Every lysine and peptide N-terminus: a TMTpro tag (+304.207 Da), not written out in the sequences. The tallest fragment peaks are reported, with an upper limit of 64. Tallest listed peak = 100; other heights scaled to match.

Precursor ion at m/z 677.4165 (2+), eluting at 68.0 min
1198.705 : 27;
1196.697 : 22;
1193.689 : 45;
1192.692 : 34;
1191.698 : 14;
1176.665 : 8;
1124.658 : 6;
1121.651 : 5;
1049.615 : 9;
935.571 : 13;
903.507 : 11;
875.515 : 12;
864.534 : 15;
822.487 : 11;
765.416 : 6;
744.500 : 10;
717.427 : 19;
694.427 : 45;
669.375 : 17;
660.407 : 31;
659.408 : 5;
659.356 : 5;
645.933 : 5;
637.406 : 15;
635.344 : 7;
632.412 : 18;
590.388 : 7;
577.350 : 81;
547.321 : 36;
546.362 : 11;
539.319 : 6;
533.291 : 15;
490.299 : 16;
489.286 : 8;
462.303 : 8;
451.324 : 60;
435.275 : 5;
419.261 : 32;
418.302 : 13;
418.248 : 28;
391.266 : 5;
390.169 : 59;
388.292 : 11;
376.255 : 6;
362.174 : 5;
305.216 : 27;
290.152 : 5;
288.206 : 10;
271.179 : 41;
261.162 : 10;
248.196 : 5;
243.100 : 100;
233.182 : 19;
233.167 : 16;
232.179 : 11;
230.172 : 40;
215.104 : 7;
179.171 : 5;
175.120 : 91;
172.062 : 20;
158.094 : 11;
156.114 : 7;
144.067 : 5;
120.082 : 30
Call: NAGIGWK
Estimated probability: 0.99
Competing matches: none
PTMs: only the fixed ones; Monoisotopic mass: 1352.8062 Da; Precursor error: +9.1 ppm; Share of listed intensity explained: 28%; Cleavages seen: 6 of 6; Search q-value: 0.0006; Species: Mus musculus; Measured neutral mass: 1352.818 Da; Order taken from the database: none
Peaks accounted for: {"tag ion": 305.216, "a1+": 391.266, "b1+": 419.261, "y1+": 451.324, "a2+": 462.303, "b2+": 490.299, "b3+": 547.321, "a4+": 632.412, "y2+": 637.406, "b4+": 660.407, "y3+": 694.427, "b5+": 717.427, "y5+": 864.534, "a6+": 875.515, "b6+": 903.507, "y6+": 935.571}

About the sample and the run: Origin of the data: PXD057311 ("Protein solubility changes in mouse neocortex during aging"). Source organism: Mus musculus. Sample conditions: run type: fraction series; material: neocortex; fraction: basic pH fraction 20. Protease for the digest: trypsin. Instrument used: Orbitrap Exploris 480. Fragmentation used: HCD.